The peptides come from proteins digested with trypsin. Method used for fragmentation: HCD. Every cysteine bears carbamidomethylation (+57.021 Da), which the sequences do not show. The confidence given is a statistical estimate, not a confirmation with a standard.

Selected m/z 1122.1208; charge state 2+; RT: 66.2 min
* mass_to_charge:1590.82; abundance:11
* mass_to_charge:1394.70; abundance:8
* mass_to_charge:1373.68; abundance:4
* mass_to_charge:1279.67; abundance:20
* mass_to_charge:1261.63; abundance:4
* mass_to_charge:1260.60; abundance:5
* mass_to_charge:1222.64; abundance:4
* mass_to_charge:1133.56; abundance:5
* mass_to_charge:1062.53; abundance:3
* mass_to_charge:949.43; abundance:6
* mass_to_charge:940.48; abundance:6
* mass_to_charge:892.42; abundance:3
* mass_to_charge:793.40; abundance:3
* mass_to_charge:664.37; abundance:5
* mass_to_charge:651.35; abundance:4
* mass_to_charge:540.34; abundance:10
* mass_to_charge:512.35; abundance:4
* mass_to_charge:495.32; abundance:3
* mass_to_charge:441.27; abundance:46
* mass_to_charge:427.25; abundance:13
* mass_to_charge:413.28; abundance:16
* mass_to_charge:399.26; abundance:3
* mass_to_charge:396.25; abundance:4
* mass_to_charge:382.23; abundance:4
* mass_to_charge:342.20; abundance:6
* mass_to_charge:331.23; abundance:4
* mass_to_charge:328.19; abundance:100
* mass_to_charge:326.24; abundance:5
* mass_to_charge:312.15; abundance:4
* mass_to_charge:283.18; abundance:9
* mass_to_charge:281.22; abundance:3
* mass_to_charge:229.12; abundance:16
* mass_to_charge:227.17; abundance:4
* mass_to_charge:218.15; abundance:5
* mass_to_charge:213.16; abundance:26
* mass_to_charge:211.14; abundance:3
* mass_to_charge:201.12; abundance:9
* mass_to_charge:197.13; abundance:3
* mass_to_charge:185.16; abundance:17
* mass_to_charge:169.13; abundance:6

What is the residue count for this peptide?
The peptide has 21 residues.

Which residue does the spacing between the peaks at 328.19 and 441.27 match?
Gap 113.08: leucine or isoleucine (L/I), residue mass 113.08.

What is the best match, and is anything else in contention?
#1 LVDLVIPVN(+0.98)GPGKFEAFDLAK: 99%

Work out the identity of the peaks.
169.13 int PV-CO
185.16 a2
197.13 int PV
201.12 y2-NH3
211.14 int IP
213.16 b2
218.15 y2
229.12 int DL
283.18 int PGK
312.15 int PVN(+0.98)
326.24 int LVI
328.19 b3
331.23 y3
413.28 a4
427.25 int VDLV
441.27 b4
512.35 a5
540.34 b5
664.37 y6
793.40 y7
940.48 y8
1222.64 y11
1279.67 y12
1394.70 y13
1590.82 y15

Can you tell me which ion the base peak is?
The ion observed at m/z 328.19 is b3. It represents the first 3 residues (LVD), charge 1+.